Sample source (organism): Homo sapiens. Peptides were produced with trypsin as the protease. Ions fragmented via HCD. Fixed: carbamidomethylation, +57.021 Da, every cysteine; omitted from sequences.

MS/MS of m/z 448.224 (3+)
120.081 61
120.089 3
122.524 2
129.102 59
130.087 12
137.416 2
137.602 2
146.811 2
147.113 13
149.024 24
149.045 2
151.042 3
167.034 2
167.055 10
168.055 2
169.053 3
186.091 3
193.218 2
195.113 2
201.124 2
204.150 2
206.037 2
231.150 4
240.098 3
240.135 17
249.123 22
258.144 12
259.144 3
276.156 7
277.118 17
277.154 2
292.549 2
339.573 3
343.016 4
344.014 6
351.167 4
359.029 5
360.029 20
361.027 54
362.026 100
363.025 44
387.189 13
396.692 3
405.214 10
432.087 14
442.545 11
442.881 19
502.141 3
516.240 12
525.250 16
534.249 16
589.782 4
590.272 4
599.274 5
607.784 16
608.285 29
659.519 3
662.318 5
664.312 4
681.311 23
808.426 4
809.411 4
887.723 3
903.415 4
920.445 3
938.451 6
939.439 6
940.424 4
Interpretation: KFEEKFEQ(+0.98)EK - 0.99
Modified residues: deamidation on Q8
Formula: C61H91N13O21
Monoisotopic mass: 1341.6452 Da
Intensity explained: 34%
Protein match: Protein FAM13C (FAM13C, Q8NE31)
Protein's organism: Homo sapiens
Neutral mass: 1341.650 Da
Stretches of unproven order: F2-E3, E4-K5, F6-Q8
Ions assigned: 120.08 is imm(F) | 129.10 is y1-H2O | 681.31 is y5 | 525.25 is b8-H2O²⁺ | 607.78 is y9²⁺ | 147.11 is y1 | 387.19 is y3-H2O | 258.14 is y2-H2O | 130.09 is y1-NH3 | 442.55 is parent-NH3³⁺ | 405.21 is b3 | 276.16 is y2 | 599.27 is y9-NH3²⁺ | 259.14 is b2-NH3 | 396.69 is y6-NH3²⁺ | 920.45 is b7-H2O